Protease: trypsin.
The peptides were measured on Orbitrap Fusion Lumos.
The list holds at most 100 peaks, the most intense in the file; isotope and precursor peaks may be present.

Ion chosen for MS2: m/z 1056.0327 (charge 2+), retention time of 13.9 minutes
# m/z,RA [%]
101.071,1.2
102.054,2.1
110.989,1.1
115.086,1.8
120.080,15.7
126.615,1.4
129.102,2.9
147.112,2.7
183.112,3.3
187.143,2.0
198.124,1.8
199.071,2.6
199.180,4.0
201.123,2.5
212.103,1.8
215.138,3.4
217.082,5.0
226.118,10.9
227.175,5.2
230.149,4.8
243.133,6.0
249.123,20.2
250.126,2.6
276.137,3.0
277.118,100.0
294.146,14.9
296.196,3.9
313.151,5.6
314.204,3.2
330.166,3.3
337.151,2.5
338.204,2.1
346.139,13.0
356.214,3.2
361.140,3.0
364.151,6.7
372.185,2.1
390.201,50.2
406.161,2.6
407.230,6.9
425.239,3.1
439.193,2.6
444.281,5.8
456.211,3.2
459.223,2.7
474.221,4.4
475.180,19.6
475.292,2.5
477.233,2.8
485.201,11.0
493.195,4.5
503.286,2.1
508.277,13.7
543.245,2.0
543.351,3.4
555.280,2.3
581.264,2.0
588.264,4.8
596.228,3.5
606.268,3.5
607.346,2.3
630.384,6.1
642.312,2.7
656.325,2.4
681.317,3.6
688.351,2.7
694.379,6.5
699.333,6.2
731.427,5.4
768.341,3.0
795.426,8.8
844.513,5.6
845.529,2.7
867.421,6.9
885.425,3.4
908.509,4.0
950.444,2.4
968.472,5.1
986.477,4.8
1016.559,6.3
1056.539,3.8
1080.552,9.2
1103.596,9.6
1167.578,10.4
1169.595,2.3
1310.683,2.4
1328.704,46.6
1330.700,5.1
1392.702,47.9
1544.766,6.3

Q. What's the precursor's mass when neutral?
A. 2110.051 Da = 2 × (m/z − 1.00728).

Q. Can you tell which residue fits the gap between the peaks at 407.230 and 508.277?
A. With a residue mass of 101.048, threonine (T) matches the gap of 101.047.

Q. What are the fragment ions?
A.
101.071	immonium Q
102.054	immonium E
120.080	immonium F
129.102	y1-H2O
147.112	y1
183.112	internal LS-H2O
187.143	internal LT-CO
198.124	internal PQ-CO
199.071	internal SE-H2O
199.180	internal LL-CO
201.123	internal LS
215.138	internal LT
217.082	internal SE
226.118	internal PQ
227.175	internal LL
230.149	y2-CH4SO
243.133	internal EL
249.123	a2
250.126	a2 M+1
276.137	y2-H2O
277.118	b2
294.146	y2
296.196	internal LLS-H2O
313.151	internal PQS
314.204	internal LLS
330.166	internal LSE
338.204	internal ELL-H2O
356.214	internal ELL
390.201	b3
407.230	y3
444.281	y4-CH4SO
475.292	a4
503.286	b4
508.277	y4
543.351	y5-CH4SO
607.346	y5
630.384	y6-CH4SO
694.379	y6
731.427	y7-CH4SO
795.426	y7
844.513	y8-CH4SO
908.509	y8
1016.559	y10-CH4SO
1080.552	y10
1103.596	y11-CH4SO
1167.578	y11
1328.704	y13-CH4SO
1392.702	y13
1544.766	y15-CH4SO

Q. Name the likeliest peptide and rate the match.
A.
1) FELLSEPQSGDLTSVTLM(ox)K - 0.99

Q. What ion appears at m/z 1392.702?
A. You are looking at y13 at m/z 1392.702, which corresponds to the last 13 residues (PQSGDLTSVTLMK), charge 1+.